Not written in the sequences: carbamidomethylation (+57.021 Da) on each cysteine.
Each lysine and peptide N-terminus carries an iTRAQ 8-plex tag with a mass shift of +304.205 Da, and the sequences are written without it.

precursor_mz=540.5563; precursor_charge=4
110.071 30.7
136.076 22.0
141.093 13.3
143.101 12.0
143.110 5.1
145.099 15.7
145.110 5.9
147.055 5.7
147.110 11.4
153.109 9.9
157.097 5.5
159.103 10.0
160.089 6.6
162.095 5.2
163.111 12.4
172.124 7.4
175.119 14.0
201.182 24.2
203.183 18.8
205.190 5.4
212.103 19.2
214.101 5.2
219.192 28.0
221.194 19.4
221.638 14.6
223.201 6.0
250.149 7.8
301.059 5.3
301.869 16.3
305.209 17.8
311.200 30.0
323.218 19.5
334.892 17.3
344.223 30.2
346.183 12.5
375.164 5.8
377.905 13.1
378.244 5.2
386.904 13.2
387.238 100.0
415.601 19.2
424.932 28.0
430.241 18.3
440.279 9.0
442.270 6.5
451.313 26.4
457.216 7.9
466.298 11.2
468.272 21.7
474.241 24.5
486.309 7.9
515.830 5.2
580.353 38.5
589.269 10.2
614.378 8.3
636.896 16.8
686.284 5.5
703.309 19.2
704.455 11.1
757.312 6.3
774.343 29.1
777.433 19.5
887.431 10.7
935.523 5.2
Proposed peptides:
  HGKVEIIANDQGNR (prob. 99%)
Molecular formula: C78[13C]14H155N29[15N]2O28 | Theoretical neutral mass: 2158.2068 Da | Mass error: -5.0 ppm | Matched intensity: 51% | Bond coverage: 12 of 13 | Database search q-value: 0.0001 | Specificity: one end was not made by the enzyme | Order not shown by the fragments: G12-N13
Peak annotations: {"110.071": "imm H", "175.119": "y1", "221.638": "b1^2", "250.149": "b2^2", "305.209": "tag ion", "311.200": "b3^3", "344.223": "b4^3", "346.183": "y3", "387.238": "b5^3", "424.932": "b6^3", "430.241": "y13^4", "442.270": "b1", "457.216": "y4-NH3", "466.298": "b3^2", "474.241": "y4", "486.309": "b8^3", "515.830": "b4^2", "580.353": "b5^2", "589.269": "y5", "636.896": "b6^2", "686.284": "y6-NH3", "703.309": "y6", "757.312": "y7-NH3", "774.343": "y7", "887.431": "y8"}

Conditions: Biological source: Penaeus vannamei. The sample: material: hepatopancreas; treatment: white spot syndrome virus infection; time: 12 h post infection. Enzymatic digestion was performed using trypsin. These spectra were measured on Q Exactive HF.